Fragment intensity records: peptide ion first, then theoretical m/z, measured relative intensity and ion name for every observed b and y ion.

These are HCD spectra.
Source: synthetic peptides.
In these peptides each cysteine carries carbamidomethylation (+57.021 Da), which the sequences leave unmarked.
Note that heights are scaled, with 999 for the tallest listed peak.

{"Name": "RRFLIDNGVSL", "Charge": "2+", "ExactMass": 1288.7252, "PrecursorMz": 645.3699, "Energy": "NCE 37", "mzs": [132.10, 219.13, 313.21, 343.73, 401.24, 458.26, 486.77, 536.31, 573.36, 579.82, 686.45, 801.47, 972.54, 1071.61], "intensities": [83, 170, 14, 33, 999, 84, 241, 84, 18, 70, 17, 62, 47, 12], "ion": ["y1", "y2", "b2", "b5²⁺", "b6²⁺", "b7²⁺", "b8²⁺", "b9²⁺", "b4", "b10²⁺", "b5", "b6", "b8", "b9"]}

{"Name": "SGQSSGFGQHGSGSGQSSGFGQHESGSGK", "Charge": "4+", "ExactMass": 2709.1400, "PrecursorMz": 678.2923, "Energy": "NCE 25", "mzs": [145.06, 147.11, 204.13, 273.12, 360.15, 415.19, 435.22, 443.70, 447.18, 504.20, 545.75, 559.24, 564.26, 589.27, 625.61, 632.78, 668.29, 687.30, 696.81, 701.32, 725.32, 736.32, 755.33, 767.32, 768.84, 784.34, 797.35, 807.33, 813.35, 829.38, 840.86, 856.04, 869.37, 875.04, 886.40, 937.90], "intensities": [180, 23, 31, 161, 117, 35, 38, 41, 25, 36, 59, 27, 43, 51, 53, 119, 63, 239, 51, 61, 64, 351, 504, 36, 39, 620, 51, 103, 999, 37, 46, 171, 113, 34, 53, 40], "ion": ["b2", "y1", "y2", "b3", "b4", "y8²⁺", "y5", "y9²⁺", "b5", "b6", "y11²⁺", "b12²⁺", "y6", "y12²⁺", "y20³⁺", "y13²⁺", "y21³⁺", "y22³⁺", "y14²⁺", "y7", "y15²⁺", "y23³⁺", "y24³⁺", "b17²⁺", "y16²⁺", "y25³⁺", "y17²⁺", "b26³⁺", "y26³⁺", "y8", "y18²⁺", "y27³⁺", "y19²⁺", "y28³⁺", "y9", "y20²⁺"]}

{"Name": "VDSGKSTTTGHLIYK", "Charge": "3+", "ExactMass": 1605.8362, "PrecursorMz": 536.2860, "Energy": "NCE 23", "mzs": [147.11, 215.10, 302.13, 310.18, 337.21, 365.72, 388.69, 416.24, 423.26, 439.22, 466.76, 467.73, 487.25, 517.29, 560.80, 592.80, 624.85, 649.34, 653.36, 673.40, 675.33, 696.88, 730.42, 730.87, 754.39, 776.38, 831.47, 932.52, 934.45, 1033.57, 1120.60], "intensities": [125, 451, 34, 124, 70, 65, 19, 92, 46, 15, 37, 12, 13, 34, 97, 140, 42, 148, 132, 43, 23, 999, 101, 158, 784, 41, 71, 13, 19, 11, 24], "ion": ["y1", "b2", "b3", "y2", "y5²⁺", "y6²⁺", "b8²⁺", "y7²⁺", "y3", "b9²⁺", "y8²⁺", "b10²⁺", "b5", "y9²⁺", "y10²⁺", "b12²⁺", "y11²⁺", "b13²⁺", "y12²⁺", "y5", "b7", "y13²⁺", "y6", "b14²⁺", "y14²⁺", "b8", "y7", "y8", "b10", "y9", "y10"]}

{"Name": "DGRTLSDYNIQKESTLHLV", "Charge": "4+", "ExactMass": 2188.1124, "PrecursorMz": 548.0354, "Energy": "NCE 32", "mzs": [118.09, 231.17, 315.66, 329.16, 352.20, 368.23, 373.18, 430.20, 463.77, 527.80, 543.29, 568.27, 570.28, 582.36, 584.34, 630.32, 641.36, 669.39, 722.89, 745.35, 780.41, 798.44, 823.92, 908.41, 926.53, 1022.45, 1037.55, 1054.59], "intensities": [148, 164, 64, 61, 43, 214, 104, 233, 57, 90, 352, 43, 109, 64, 165, 200, 260, 155, 129, 999, 168, 190, 75, 109, 177, 123, 40, 109], "ion": ["y1", "y2", "b6²⁺", "b3", "y9³⁺", "y3", "b7²⁺", "b4", "y8²⁺", "y9²⁺", "b5", "b10²⁺", "b15³⁺", "y5", "y10²⁺", "b6", "y11²⁺", "y6", "y12²⁺", "b7", "y13²⁺", "y7", "y14²⁺", "b8", "y8", "b9", "y18²⁺", "y9"]}